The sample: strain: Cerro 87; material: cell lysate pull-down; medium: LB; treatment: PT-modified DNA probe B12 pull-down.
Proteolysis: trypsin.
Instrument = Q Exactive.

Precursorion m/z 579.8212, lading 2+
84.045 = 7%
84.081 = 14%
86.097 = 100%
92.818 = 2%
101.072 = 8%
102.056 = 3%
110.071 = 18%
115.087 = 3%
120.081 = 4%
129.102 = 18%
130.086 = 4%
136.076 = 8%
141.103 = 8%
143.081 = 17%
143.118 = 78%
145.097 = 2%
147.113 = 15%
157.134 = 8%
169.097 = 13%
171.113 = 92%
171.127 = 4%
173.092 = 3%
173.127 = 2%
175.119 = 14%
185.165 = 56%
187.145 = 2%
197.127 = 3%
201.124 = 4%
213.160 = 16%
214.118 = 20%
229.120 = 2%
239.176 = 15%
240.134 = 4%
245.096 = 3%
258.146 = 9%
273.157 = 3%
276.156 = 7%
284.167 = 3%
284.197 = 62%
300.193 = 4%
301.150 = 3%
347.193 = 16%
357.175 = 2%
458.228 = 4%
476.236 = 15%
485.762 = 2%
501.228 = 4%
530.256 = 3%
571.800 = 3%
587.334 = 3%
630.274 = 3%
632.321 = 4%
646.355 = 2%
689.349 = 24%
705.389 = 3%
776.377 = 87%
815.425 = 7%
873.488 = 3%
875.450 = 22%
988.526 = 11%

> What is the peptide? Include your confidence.
AVLVSGGVEAEK
Confidence: confident, 99%

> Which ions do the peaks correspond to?
84.045 (immonium E-18), 84.081 (immonium K-17), 86.097 (immonium L/I), 102.056 (immonium E), 129.102 (y1-18), 130.086 (y1-17), 143.118 (a2), 147.113 (y1), 171.113 (b2), 185.165 (VL-28 internal), 201.124 (VE-28 internal), 213.160 (VL internal), 214.118 (GGV internal), 229.120 (VE internal), 258.146 (y2-18), 276.156 (y2), 284.197 (b3), 300.193 (LVS internal), 301.150 (VSGG internal), 347.193 (y3), 357.175 (GVEA internal), 458.228 (y4-18), 476.236 (y4), 485.762 (y10-18^2), 632.321 (y6), 689.349 (y7), 776.377 (y8), 875.450 (y9), 988.526 (y10)

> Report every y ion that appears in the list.
y1, y2, y3, y4, y6, y7, y8, y9 and y10.